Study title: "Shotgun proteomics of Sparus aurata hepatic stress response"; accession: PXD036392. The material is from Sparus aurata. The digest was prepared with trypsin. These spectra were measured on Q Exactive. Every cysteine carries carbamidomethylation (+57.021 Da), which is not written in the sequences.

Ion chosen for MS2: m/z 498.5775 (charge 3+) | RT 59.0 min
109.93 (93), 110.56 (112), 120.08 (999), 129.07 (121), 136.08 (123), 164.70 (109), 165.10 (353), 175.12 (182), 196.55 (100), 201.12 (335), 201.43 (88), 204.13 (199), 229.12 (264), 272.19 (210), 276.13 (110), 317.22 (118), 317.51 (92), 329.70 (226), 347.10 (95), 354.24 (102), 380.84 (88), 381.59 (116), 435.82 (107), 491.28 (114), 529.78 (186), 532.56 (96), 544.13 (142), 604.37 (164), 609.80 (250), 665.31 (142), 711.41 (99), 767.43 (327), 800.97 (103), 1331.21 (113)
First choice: FQCGEVDDVLRR
How sure: 0.90
Runners-up: none
Monoisotopic mass: 1492.7093 Da; Share of listed intensity explained: 39%; Bonds covered: 5 of 11; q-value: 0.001; Protein match: Aldehyde dehydrogenase 1 family member L1 (ALDH1L1, A0A671UEE5); Residues: 863-874; Protein's organism: Sparus aurata; Stretches of unproven order: F1-Q2, G4-D7, V9-R11
Fragment annotation:
120.08  immonium F
175.12  y1
272.19  y4^2
276.13  b2
329.70  y5^2
347.10  internal-CGE
529.78  y9^2
609.80  y10^2
665.31  y11-NH3^2